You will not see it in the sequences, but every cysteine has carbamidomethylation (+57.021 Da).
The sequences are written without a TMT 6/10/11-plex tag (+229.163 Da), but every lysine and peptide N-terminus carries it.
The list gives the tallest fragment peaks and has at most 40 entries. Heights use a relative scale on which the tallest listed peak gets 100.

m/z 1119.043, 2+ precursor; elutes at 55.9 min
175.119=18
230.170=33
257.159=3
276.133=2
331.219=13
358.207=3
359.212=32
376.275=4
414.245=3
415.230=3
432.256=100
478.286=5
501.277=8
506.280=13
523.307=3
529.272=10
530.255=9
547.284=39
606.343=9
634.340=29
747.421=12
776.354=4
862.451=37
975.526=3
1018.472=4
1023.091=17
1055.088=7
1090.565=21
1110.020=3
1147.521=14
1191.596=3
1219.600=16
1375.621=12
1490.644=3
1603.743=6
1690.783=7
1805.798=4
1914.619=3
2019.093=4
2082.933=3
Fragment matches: 175.119 y1; 432.256 y4; 547.284 y5; 776.354 y7; 1018.472 y9; 1147.521 y10; 1375.621 y12; 1490.644 y13; 1603.743 y14; 359.212 b1; 506.280 b2; 634.340 b3; 747.421 b4; 862.451 b5; 975.526 b6; 1090.565 b7; 1219.600 b8; 1690.783 b12; 257.159 y2-NH3; 358.207 y3-NH3; 414.245 y4-H2O; 415.230 y4-NH3; 529.272 y5-H2O; 530.255 y5-NH3; 331.219 a1; 478.286 a2; 606.343 a3; 1110.020 precursor-H2O++; 276.133 internal FQ; 230.170 intact tag
Peptide call: EFQLDLDEIENDN(+0.98)GTVR
Est. probability: 0.99
Theoretical neutral mass: 2236.0698 Da
Bonds covered: 12 of 16
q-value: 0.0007
Species: Rattus norvegicus
Observed mass: 2236.071 Da
Order not shown by the fragments: I9-E10, N11-D12, G14-V16

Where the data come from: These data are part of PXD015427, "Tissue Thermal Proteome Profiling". Source species: Rattus norvegicus. Proteolysis: trypsin. Acquired on Q Exactive with HCD.